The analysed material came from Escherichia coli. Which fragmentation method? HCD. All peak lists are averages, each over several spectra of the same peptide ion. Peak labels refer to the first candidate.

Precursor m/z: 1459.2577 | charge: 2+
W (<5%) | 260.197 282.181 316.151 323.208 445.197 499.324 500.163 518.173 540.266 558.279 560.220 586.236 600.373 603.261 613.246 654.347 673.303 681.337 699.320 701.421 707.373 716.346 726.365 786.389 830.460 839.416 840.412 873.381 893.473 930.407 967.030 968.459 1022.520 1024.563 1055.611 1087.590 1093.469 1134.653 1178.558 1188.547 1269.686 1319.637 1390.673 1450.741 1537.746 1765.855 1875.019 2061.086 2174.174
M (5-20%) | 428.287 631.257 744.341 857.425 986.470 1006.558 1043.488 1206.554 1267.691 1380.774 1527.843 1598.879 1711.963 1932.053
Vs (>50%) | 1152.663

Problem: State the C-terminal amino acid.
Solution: Lysine (K)

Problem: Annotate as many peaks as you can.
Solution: 260.197 y2+ +LK, 428.287 y4+ +PA, 499.324 y5+ +A, 600.373 y6+ +T, 701.421 y7+ +T, 830.460 y8+ +E, 1055.611 y10+ +PK, 1152.663 y11+ +P, 1267.691 y12+ +D, 1380.774 y13+ +L, 1527.843 y14+ +F, 1598.879 y15+ +A, 1711.963 y16+ +I, 1875.019 y17+ +Y, 1932.053 y18+ +G, 2061.086 y19+ +E, 2174.174 y20+ +L, 1087.590 y20++, 518.173 b5+, 631.257 b6+ +L, 744.341 b7+ +I, 857.425 b8+ +L, 986.470 b9+ +E, 1043.488 b10+ +G, 1206.554 b11+ +Y, 1319.637 b12+ +I, 1390.673 b13+ +A, 1537.746 b14+ +F, 1765.855 b16+ +LD, 1134.653 y11-H2O+, 500.163 b5-H2O+, 613.246 b6-H2O+, 839.416 b8-H2O+, 968.459 b9-H2O+, 1188.547 b11-H2O+, 603.261 a6+, 716.346 a7+, 1178.558 a11+, 1450.741 p-NH3++, 282.181 int. PAL, 316.151 int. SDL, 323.208 int. PPK, 445.197 int. ESDL, 654.347 int. PPKETT

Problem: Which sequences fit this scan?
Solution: ADESDLILEGYIAFLDPPKETTAPALK - 0.99

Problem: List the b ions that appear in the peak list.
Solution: b5, b6, b7, b8, b9, b10, b11, b12, b13, b14 and b16.

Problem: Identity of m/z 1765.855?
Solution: The ion b16+ accounts for m/z 1765.855: the first 16 residues (ADESDLILEGYIAFLD), charge 1+.